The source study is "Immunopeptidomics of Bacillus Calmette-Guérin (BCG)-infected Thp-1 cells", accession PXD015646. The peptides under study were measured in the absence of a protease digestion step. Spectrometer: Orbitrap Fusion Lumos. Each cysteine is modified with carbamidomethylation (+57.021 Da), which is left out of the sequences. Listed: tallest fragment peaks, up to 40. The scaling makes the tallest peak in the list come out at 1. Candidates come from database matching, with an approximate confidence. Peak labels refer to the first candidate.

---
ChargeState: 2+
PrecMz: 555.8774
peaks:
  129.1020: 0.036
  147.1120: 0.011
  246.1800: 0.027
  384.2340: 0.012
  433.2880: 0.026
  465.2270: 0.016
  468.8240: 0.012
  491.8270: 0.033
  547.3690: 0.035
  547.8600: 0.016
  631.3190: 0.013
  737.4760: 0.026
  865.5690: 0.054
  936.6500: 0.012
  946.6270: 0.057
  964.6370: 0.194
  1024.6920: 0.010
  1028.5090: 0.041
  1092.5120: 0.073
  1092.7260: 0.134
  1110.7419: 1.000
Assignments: 129.1020: y1-H2O+, 147.1120: y1+, 246.1800: y2+, 384.2340: b3+, 433.2880: b7++, 737.4760: b6+, 865.5690: b7+, 946.6270: b8-H2O+, 964.6370: b8+, 1110.7419: prec+
Sequence: NLRPKKKVK
Reliability: almost certain
Molecular formula: C50H95N17O11
Calculated monoisotopic mass: 1109.7397 Da
Precursor error: +0.5 ppm
Intensity explained: 78%
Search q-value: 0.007
Protein: Ubiquitin-ribosomal protein eL40 fusion protein (UBA52, P62987)
Precursor neutral mass: 1109.740 Da
Order not shown by the fragments: N1-R3, P4-K6